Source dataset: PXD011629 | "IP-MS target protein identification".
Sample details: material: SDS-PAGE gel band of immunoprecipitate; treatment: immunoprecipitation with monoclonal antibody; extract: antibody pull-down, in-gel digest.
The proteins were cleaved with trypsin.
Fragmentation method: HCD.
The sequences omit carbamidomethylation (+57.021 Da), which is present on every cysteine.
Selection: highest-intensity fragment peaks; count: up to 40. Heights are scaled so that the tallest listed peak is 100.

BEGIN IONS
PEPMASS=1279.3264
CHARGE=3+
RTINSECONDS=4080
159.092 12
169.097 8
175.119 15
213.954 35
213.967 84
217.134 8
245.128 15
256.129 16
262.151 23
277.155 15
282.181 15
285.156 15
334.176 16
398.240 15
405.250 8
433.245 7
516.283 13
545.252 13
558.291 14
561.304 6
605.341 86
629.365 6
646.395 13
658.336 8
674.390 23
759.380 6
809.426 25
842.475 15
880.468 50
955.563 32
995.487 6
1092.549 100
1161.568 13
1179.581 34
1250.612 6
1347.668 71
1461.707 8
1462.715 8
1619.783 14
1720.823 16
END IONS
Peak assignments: y1 +R (175.119), y2 +S (262.151), y5 +PFV (605.341), y7 +GF (809.426), y8 +A (880.468), y9 +D (995.487), y10 +P (1092.549), y11 +S (1179.581), y12 +A (1250.612), y13 +P (1347.668), y14 +N (1461.707), y16 +GT (1619.783), y17 +T (1720.823), b2 +YL (277.155), b3 +G (334.176), b4 +V (433.245), b5 +Q (561.304), b6 +L (674.390), b9 +PLA (955.563), y11-H2O (1161.568), a4 (405.250), a6 (646.395), internal-AP (169.097), internal-FP-CO (217.134), internal-FP (245.128), internal-PAS (256.129), internal-PLA (282.181), internal-GVQ (285.156), internal-LGVQ (398.240), internal-PFWN (545.252), internal-PFWNL (658.336), internal-PFWNLT (759.380), immonium W (159.092), y14 M+1 (1462.715)
Top hit: YLGVQLPLAPATSFPFWNLTGTNPASPDAGFPFVSR
Probability: 98%
Modified residues: none; Precursor error: +4.3 ppm; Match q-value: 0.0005; Source protein: MAX gene-associated protein (MGA, Q8IWI9); Location: 747-782; Measured neutral mass: 3834.957 Da; Order not shown by the fragments: Y1-L2, P7-A9, P10-L19, G21-T22, G30-F31, P32-V34